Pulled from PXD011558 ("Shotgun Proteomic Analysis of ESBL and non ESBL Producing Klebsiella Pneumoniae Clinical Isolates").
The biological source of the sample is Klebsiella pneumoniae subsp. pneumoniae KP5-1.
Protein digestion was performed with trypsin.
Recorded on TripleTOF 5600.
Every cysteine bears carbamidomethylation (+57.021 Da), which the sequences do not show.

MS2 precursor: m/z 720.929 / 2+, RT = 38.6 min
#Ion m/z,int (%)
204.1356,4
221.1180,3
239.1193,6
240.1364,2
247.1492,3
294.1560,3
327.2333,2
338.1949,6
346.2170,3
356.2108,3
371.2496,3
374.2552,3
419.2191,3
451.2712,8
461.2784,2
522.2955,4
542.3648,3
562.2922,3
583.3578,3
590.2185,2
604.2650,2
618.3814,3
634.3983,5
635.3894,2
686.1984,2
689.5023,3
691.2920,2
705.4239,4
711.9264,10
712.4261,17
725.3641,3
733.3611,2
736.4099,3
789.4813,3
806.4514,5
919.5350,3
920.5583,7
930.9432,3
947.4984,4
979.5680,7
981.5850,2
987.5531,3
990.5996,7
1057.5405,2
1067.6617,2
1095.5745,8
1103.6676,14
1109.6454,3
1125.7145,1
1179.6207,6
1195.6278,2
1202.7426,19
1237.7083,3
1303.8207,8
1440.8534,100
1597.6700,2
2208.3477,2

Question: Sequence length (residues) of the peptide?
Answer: 14 amino acid residues.

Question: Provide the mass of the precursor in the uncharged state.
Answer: The value is 1439.843 Da, the product of (m/z − 1.00728) and 2.

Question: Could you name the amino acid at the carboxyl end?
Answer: K, that is, lysine.

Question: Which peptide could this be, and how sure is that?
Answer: HTVIALTAIFGIGK
Conf.: 0.99
Could also be: none found

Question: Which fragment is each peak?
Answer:
204.1356  y2
634.3983  y6
705.4239  y7
806.4514  y8
919.5350  y9
990.5996  y10
1103.6676  y11
1202.7426  y12
1303.8207  y13
239.1193  b2
338.1949  b3
451.2712  b4
522.2955  b5
635.3894  b6
736.4099  b7
920.5583  b9
1067.6617  b10
1237.7083  b12
789.4813  b8-18
711.9264  precursor-18(2+)
712.4261  precursor-17(2+)
1440.8534  precursor

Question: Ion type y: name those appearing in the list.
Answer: y2, y6, y7, y8, y9, y10, y11, y12 and y13.